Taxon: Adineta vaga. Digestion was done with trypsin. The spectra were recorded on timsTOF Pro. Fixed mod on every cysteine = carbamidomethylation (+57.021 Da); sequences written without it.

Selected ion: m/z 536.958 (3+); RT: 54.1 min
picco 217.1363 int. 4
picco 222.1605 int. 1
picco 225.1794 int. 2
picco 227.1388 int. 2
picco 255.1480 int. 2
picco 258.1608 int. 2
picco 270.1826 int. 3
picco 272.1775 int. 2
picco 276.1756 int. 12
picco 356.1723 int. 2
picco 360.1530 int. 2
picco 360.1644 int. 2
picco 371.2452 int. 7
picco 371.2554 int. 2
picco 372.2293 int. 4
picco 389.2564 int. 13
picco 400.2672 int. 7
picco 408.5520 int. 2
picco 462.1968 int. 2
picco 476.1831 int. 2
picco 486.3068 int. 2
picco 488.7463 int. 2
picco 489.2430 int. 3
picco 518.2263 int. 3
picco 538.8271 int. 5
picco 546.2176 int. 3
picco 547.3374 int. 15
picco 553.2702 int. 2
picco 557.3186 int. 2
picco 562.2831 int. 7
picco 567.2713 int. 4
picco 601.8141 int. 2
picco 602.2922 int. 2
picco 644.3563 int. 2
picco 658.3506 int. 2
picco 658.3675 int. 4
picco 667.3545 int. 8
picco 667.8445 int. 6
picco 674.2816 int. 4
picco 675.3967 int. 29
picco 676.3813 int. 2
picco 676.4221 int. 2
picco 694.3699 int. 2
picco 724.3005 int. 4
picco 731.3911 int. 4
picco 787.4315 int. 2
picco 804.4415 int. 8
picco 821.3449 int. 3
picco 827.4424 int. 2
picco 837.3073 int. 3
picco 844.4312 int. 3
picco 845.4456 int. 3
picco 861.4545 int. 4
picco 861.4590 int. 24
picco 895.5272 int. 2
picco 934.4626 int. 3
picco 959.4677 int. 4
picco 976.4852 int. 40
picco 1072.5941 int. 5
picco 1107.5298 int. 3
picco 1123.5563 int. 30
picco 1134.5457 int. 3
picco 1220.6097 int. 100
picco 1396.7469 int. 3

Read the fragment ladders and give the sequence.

Precursor (3+) at m/z 536.958: neutral mass 1607.852 Da.

y ions: C-terminus first, starting mass water plus a proton (19.018):
y 400.2672: +381.2494 = a stretch of undetermined residues
y 547.3374: +147.0702 = F
y 675.3967: +128.0593 = Q
y 804.4415: +129.0448 = E
y 861.4590: +57.0175 = G
y 976.4852: +115.0262 = D
y 1123.5563: +147.0711 = F
y 1220.6097: +97.0534 = P
Last y -> MH+ (whole peptide): 388.25 = a stretch of undetermined residues

The b-ion series, read from the N-terminus, with a start of 1.007 (one proton):
b2 276.1756: +275.1683 = a gap that fits F + K (order open)
b3 389.2564: +113.0808 = L/I
b4 486.3068: +97.0504 = P
b 934.4626: +448.1558 = a stretch of undetermined residues

Reading, N- to C-terminus: <gap 275.1683>LPFDGEQF<gap 381.2494> (unresolved stretches are given as masses). Read L as L or I.

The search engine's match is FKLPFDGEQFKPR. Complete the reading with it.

275.1683 Da is FK, whose residues add up to 275.163.
381.2494 Da is KPR, whose residues add up to 381.249.
The peptide's calculated mass is 1607.846 Da.

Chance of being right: 0.99
Explained peaks:
- 1220.6097: y10
- 976.4852: y8
- 1123.5563: y9
- 675.3967: y5
- 861.4590: y7
- 547.3374: y4
- 389.2564: b3
- 276.1756: b2
- 667.3545: y11^2
- 804.4415: y6
- 562.2831: y9^2
- 400.2672: y3
- 371.2452: b3-H2O
- 372.2293: b3-NH3
- 959.4677: y8-NH3
- 658.3675: y5-NH3
- 731.3911: y12^2
- 674.2816: internal PFDGEQ
- 844.4312: y7-NH3
- 934.4626: b8
- 546.2176: internal PFDGE
- 553.2702: y9-H2O^2
- 255.1480: y2-NH3
- 258.1608: b2-H2O
- 488.7463: y8^2
- 658.3506: y11-H2O^2
- 602.2922: y10-NH3^2
- 462.1968: internal GEQF
- 486.3068: b4